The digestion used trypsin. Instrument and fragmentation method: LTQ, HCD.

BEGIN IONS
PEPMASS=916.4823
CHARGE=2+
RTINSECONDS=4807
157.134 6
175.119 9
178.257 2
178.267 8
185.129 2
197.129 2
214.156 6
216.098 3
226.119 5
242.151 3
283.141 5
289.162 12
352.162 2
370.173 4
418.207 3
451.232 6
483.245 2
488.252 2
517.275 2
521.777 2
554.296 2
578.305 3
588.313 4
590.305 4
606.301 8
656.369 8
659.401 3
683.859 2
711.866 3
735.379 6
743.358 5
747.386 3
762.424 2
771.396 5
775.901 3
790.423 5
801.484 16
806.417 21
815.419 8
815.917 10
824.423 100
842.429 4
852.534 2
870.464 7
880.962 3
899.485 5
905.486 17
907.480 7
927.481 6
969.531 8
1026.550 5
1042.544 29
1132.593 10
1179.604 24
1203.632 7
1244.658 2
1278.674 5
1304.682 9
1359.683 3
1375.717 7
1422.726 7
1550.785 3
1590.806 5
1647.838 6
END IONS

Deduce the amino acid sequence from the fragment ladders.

The 2+ precursor at m/z 916.4823 corresponds to a neutral mass of 1830.950 Da.

y ladder, starting at 19.018 for water plus a proton, read from the C-terminus:
y1 175.119: +156.101 = R
y2 289.162: +114.043 = N
y3 418.207: +129.045 = E
y4 517.275: +99.068 = V
y5 588.313: +71.038 = A
y6 735.379: +147.066 = F
y7 806.417: +71.038 = A
y8 905.486: +99.069 = V
y9 1042.544: +137.058 = H
y10 1179.604: +137.060 = H
y11 1278.674: +99.070 = V
y13 1422.726: +144.052 = a gap that fits G + S (order open)
y 1550.785: +128.059 = a gap that fits Q, or A + G (order open)
y 1647.838: +97.053 = P
Remaining mass between the last y ion and MH+: 184.12 = a gap that fits A + L/I (order open)

b series from the N-terminal end, starting value H+ (1.007):
b2 185.129: +184.122 = a gap that fits A + L/I (order open)
b 554.296: +369.167 = residues left unassigned
b 790.423: +236.127 = a gap that fits H + V (order open)
b 927.481: +137.058 = H
b 1026.550: +99.069 = V
b 1244.658: +218.108 = a gap that fits A + F (order open)

So far the sequence reads [gap 184.122]P[gap 128.059][gap 144.052]VHHVAFAVENR, with masses in place of the unread parts.

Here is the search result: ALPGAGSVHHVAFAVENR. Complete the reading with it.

184.122: AL, 184.121 by calculation
128.059: GA, 128.059 by calculation
144.052: GS, 144.053 by calculation
Peptide mass: 1830.949 Da (calculated).

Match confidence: confident, 99%
Fragment matches: 175.12 = y1 +R, 289.16 = y2 +N, 418.21 = y3 +E, 517.28 = y4 +V, 588.31 = y5 +A, 735.38 = y6 +F, 806.42 = y7 +A, 905.49 = y8 +V, 1042.54 = y9 +H, 521.78 = y9^2+, 1179.60 = y10 +H, 590.31 = y10^2+, 1278.67 = y11 +V, 1422.73 = y13 +GS, 711.87 = y13^2+, 747.39 = y14^2+ +A, 1550.79 = y15 +G, 775.90 = y15^2+, 1647.84 = y16 +P, 824.42 = y16^2+, 880.96 = y17^2+ +L, 185.13 = b2 +AL, 554.30 = b7, 790.42 = b9 +VH, 927.48 = b10 +H, 1026.55 = b11 +V, 1244.66 = b13 +AF, 815.42 = y16-H2O^2+, 157.13 = a2, 762.42 = a9, 899.49 = a10, 907.48 = precursor-H2O^2+, 216.10 = internal AGS, 226.12 = internal PGA, 283.14 = internal PGAG, 370.17 = internal PGAGS, 815.92 = y16-H2O^2+ iso1